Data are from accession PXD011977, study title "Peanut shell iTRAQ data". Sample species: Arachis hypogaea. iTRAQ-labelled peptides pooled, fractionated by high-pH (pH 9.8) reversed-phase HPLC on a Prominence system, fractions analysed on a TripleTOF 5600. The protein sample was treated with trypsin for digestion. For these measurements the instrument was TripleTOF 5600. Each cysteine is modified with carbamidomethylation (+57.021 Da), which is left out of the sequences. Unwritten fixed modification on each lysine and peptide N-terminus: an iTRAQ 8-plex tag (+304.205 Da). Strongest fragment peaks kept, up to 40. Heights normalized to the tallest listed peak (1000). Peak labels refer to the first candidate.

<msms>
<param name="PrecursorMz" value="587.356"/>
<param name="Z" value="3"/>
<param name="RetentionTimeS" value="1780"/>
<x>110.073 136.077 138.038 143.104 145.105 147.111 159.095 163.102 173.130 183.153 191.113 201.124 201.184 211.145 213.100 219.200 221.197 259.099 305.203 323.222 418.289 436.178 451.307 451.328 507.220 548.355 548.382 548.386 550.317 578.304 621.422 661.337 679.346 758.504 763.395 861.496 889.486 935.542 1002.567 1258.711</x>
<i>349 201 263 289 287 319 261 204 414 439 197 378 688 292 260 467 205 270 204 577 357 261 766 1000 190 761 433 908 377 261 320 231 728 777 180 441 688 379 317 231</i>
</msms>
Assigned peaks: 758.504 y4, 679.346 b4, 889.486 b6, 861.496 a6, 1002.567 b7, 578.304 b3, 661.337 b4-H2O
Match: SGETPLLPLPK
Certainty: very likely
Alternatives: none
Modifications: only the fixed ones
Elemental formula: C67[13C]14H138N18[15N]2O22
Calculated monoisotopic mass: 1759.0705 Da
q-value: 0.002